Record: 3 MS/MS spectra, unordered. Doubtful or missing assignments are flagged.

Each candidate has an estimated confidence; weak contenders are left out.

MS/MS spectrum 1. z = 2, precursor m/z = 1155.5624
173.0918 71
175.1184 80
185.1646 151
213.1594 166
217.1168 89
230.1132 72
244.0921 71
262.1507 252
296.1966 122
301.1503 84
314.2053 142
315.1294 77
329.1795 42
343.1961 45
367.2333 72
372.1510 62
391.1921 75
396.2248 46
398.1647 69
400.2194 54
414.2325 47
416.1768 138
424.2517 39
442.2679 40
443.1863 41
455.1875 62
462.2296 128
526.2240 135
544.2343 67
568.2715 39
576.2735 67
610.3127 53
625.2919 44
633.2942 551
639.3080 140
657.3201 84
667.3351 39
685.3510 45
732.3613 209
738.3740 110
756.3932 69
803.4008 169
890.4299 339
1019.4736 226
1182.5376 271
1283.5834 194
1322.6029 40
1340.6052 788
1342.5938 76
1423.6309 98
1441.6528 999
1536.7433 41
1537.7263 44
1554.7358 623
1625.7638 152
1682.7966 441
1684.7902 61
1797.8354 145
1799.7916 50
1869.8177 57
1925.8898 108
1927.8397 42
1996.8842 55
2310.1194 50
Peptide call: APRNEPADYATLYYREHSR as its M+1 isotope (0.30)
Neutral mass: 2309.110 Da (M+1 peak)
Explained peaks: y_1 at 175.1184; y_2 at 262.1507; y_5-NH3 at 667.3351; b_14 at 1625.7638

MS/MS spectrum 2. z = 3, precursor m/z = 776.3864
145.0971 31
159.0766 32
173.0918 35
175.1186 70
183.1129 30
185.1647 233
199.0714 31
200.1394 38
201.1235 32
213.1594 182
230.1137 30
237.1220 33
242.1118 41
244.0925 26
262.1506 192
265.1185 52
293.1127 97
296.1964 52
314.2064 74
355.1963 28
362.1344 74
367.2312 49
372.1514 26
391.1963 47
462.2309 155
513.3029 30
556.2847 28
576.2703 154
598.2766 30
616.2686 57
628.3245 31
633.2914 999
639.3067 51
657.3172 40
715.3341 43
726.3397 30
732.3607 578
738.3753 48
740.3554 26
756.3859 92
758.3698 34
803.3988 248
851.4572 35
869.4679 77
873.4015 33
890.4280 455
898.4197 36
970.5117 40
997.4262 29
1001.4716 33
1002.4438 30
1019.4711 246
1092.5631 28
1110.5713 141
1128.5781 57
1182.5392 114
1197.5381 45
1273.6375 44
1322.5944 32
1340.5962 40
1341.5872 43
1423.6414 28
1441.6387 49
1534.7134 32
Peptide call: VGGM[+15.9949]AQPMGRAGAPKPMGRAGSAR (0.20) / AQEIQKKMWDELDLWHSK[+42.0106] (0.20)
Neutral mass: 2326.137 Da
Explained peaks, taking the likeliest candidate: y_1 at 175.1186; b_10 at 1001.4716; y_11-NH3 at 1110.5713; b_13-H2O at 1182.5392

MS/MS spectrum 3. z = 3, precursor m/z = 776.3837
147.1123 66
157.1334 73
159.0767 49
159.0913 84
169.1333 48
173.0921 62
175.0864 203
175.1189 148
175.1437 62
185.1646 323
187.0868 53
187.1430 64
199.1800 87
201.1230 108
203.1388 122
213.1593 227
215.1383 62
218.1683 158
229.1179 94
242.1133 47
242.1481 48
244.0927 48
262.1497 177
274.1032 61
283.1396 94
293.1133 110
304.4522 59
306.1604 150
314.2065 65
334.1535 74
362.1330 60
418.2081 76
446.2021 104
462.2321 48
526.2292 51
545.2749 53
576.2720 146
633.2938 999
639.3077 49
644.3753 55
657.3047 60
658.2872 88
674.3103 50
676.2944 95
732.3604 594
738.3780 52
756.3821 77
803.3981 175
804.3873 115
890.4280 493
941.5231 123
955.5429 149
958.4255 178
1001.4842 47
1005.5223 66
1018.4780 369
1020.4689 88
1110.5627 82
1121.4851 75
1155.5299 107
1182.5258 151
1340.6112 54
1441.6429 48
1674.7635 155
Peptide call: LGYSSDVLSARPTM[+15.9949]SPTEMLR (0.20) / LGYSSDVLSARPTMSPTEM[+15.9949]LR (0.10)
These differ only in where the modification sits.
Neutral mass: 2326.129 Da
Explained peaks, taking the likeliest candidate: y_1 at 175.1189; y_14++ at 803.3981; b_17++ at 890.4280; b_19++ at 1020.4689

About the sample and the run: Sample organism: Homo sapiens. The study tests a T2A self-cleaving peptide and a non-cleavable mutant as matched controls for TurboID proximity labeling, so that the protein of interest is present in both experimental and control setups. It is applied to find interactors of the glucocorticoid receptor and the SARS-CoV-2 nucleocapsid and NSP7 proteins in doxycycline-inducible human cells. Sample details: material: cells; extract: streptavidin pull-down of biotinylated proteins. Enzyme: trypsin. The instrument used was Q Exactive HF. Fragments with a clear isotope pattern were recalculated as singly charged ions.